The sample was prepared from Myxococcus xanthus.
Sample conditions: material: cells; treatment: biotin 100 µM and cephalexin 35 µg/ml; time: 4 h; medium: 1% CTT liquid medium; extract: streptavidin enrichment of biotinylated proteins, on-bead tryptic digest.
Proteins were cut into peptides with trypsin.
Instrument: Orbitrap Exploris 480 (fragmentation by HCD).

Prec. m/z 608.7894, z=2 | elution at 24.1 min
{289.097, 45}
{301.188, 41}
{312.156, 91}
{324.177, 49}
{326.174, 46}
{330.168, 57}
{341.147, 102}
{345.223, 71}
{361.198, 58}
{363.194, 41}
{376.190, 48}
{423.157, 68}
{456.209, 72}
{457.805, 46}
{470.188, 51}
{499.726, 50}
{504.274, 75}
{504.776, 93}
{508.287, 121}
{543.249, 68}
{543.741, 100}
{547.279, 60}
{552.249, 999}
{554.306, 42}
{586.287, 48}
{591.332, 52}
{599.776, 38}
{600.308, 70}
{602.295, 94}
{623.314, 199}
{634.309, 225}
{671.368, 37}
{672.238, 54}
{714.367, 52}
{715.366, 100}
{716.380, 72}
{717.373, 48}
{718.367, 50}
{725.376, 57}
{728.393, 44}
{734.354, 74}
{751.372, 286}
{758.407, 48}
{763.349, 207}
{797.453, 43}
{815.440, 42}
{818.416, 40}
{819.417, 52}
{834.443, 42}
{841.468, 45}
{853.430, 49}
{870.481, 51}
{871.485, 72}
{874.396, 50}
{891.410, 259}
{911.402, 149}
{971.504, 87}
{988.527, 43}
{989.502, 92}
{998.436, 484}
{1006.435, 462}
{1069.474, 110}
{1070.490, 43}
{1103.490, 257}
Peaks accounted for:
ion	m/z
b3	326.174
internal PDQ	341.147
y2	361.198
internal PDQE	470.188
y8-18(2+)	543.249
y8-17(2+)	543.741
y3	547.279
y8(2+)	552.249
y4	634.309
y5	763.349
y6	891.410
y7	1006.435
y8	1103.490
Rank 1: LPDQESWWR
Confidence: 0.99
Mods: none | Formula: C56H77N15O16 | Precursor error: -2.5 ppm | Backbone bonds with an ion: 7 of 8 | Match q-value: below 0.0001 | Protein match: Non-ribosomal peptide synthetase/polyketide synthase (MXAN_3779, Q1D5W2) | Organism: Myxococcus xanthus | Observed mass: 1215.564 Da | Residues the ladder does not order: W8-R9